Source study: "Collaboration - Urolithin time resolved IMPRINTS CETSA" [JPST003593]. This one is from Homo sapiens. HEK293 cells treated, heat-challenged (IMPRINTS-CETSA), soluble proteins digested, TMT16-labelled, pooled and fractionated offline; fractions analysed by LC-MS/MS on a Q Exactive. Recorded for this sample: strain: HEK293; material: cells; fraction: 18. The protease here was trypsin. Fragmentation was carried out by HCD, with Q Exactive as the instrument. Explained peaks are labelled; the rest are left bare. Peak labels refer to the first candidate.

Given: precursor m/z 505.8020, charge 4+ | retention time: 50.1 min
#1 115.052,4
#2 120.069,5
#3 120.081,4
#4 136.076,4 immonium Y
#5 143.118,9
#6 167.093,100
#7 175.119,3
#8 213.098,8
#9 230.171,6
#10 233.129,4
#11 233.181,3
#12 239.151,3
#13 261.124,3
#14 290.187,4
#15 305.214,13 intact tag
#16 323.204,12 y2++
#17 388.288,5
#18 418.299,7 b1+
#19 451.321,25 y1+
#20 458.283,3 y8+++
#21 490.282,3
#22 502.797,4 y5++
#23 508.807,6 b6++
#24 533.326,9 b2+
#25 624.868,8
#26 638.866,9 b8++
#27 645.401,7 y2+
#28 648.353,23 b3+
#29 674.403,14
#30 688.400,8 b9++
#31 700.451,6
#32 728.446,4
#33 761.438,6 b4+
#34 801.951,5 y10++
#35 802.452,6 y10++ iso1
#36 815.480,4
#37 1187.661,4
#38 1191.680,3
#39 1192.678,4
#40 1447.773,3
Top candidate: (tmtpro)-LDDLVRPYVH(cam)K(tmtpro) (fairly confident)
Backbone bonds with an ion: 8 of 10
Species: Homo sapiens
Order not shown by the fragments: V5-R6, P7-Y8